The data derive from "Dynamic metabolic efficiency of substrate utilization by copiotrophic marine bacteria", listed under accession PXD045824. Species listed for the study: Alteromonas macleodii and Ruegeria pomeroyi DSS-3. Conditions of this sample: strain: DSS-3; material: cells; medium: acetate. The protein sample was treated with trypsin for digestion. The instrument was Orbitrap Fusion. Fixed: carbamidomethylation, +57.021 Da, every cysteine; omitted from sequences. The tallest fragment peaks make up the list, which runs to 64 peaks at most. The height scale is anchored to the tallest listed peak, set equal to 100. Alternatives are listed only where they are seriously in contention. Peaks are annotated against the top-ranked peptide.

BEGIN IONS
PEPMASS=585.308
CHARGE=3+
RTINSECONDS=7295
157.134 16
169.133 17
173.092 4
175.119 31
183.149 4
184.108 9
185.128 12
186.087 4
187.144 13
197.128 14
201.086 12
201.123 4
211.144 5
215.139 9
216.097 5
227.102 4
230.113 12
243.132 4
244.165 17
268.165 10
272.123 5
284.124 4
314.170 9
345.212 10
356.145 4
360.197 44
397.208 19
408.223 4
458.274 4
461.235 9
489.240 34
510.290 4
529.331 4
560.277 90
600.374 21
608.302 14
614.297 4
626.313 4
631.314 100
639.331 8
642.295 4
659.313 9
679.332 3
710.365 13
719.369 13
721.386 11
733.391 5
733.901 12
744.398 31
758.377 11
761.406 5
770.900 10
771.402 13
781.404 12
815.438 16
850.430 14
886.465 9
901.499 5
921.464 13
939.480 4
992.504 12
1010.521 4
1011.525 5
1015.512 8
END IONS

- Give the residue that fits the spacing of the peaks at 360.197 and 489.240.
  For a gap of 129.043, the match is glutamate (E), with residue mass 129.043.

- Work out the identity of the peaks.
  631.314 is y6, 560.277 is y5, 360.197 is y3, 489.240 is y4, 175.119 is y1, 744.398 is y7, 397.208 is internal PVAE, 169.133 is internal PV-CO, 815.438 is y8, 157.134 is internal AL-CO, 197.128 is internal PV, 850.430 is b9-H2O, 608.302 is b7-H2O, 921.464 is b10-H2O, 185.128 is internal AL, 230.113 is b3, 201.086 is internal AE, 992.504 is b11-H2O, 721.386 is b8-H2O, 268.165 is internal PVA, 314.170 is internal AEI, 886.465 is y9, 215.139 is internal EI-CO, 1015.512 is y10, 639.331 is internal PVAEIE, 272.123 is internal EAA, 1011.525 is b11 13C, 408.223 is y8(2+), 510.290 is internal PVAEI, 186.087 is internal GQ, 939.480 is b10, 173.092 is internal AE-CO, 243.132 is internal EI, 1010.521 is b11, 626.313 is b7

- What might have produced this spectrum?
  AGTPVAEIEAALAAEGQR - 0.99

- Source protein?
  Glycolate oxidase, GlcE subunit (glcE, Q5LMT3, Ruegeria pomeroyi), residues 60 to 77.

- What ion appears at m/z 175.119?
  You are looking at y1 at m/z 175.119, which corresponds to the last residue (R), charge 1+.

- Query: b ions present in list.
  b3, b7, b10 and b11.